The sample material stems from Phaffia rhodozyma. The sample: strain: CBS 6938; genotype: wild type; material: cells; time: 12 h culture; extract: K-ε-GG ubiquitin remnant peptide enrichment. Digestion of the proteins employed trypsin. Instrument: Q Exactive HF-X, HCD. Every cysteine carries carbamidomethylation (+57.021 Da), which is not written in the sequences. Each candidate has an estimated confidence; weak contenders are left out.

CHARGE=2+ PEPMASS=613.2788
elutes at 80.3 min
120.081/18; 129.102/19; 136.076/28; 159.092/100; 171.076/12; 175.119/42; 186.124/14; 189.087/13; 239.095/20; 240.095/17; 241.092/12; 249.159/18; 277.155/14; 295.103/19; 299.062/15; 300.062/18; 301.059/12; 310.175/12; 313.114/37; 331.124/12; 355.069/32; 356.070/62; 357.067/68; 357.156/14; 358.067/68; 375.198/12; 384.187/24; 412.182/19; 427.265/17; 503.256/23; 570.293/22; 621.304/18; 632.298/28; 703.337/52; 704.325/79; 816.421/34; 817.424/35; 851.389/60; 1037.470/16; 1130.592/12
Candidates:
1) TSWFGEDLDR | good
Modified residues: none; Calculated mass: 1224.5411 Da; Precursor error: +1.6 ppm; Cleavages seen: 4 of 9; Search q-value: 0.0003; Source protein: Peptidyl-prolyl cis-trans isomerase-like 2 (A0A0F7SH51); Order taken from the database: T1-S2, G5-D9
Peaks accounted for: 159.092 -> imm(W), 704.325 -> y6, 851.389 -> y7, 175.119 -> y1, 120.081 -> imm(F), 1037.470 -> y8, 357.156 -> b3-H2O, 189.087 -> b2, 171.076 -> b2-H2O